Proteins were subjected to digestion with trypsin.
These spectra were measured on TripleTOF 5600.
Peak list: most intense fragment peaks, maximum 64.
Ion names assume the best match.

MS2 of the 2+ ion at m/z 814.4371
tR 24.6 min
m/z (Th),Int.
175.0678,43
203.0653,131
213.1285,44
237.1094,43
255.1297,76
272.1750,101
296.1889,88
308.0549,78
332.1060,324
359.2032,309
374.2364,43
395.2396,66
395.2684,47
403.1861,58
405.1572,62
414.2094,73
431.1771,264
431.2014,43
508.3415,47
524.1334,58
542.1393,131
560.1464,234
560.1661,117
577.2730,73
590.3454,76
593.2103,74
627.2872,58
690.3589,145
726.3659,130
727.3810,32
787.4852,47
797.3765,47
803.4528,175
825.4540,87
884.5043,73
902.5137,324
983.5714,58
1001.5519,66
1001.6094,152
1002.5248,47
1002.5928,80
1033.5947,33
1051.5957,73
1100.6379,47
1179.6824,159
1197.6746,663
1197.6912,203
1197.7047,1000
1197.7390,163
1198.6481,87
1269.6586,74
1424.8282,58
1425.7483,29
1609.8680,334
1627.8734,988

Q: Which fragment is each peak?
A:
- 272.18: y2
- 359.20: y3
- 577.27: y4
- 690.36: y5
- 803.45: y6
- 902.51: y7
- 1100.64: y9
- 1197.70: y10
- 203.07: b2
- 332.11: b3
- 431.18: b4
- 627.29: b6
- 726.37: b7
- 1051.60: b10
- 1269.66: b11
- 884.50: y7-H2O
- 983.57: y8-H2O
- 1179.68: y10-H2O
- 590.35: y10-H2O++
- 1033.59: b10-H2O
- 1627.87: precursor

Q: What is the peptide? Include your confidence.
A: SDEVPVVVLLW(diox)SPR, probability 90%

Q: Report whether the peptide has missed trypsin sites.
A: No, none.

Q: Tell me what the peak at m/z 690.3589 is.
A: m/z 690.3589 = y5; the last 5 residues (LWSPR), charge 1+.